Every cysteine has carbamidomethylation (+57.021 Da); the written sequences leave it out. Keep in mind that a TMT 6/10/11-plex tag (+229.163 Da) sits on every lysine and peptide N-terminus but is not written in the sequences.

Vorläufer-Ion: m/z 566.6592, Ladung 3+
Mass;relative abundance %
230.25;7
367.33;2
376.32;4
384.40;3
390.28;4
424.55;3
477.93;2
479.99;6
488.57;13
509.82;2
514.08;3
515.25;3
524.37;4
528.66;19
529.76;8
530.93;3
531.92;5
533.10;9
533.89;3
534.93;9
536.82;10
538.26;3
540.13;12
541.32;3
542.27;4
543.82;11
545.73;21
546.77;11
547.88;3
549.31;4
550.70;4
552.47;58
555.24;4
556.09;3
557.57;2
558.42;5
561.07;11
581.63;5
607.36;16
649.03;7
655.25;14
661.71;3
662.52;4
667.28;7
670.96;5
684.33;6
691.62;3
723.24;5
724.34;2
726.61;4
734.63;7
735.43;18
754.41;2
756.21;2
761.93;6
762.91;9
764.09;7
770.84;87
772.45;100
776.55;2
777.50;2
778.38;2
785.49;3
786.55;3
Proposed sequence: CFGEQNKK
Estimated confidence: 99%
Alternative assignments: nothing close
Modifications: only the fixed ones
Mass error: +1.1 ppm
Share of listed intensity explained: 20%
Backbone bonds with an ion: 4 of 7
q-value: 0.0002
Precursor neutral mass: 1696.956 Da
Peaks accounted for:
mz,ion
376.32,y1
488.57,y4^2
552.47,y5^2
655.25,y7^2
390.28,b1
723.24,b4
543.82,y5-H2O^2
561.07,parent-H2O^3
724.34,b4 isotope

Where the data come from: Sample from Homo sapiens. Experimental condition: run type: fraction series; material: hiPSC-derived pancreatic endocrine cells and adult pancreatic islets (mixed in TMT pool); extract: basic pH reversed-phase peptide fraction. The proteins underwent trypsin digestion. Mass spectrometer Orbitrap Fusion, fragmentation CID. Fragment tolerance: 0.5 m/z.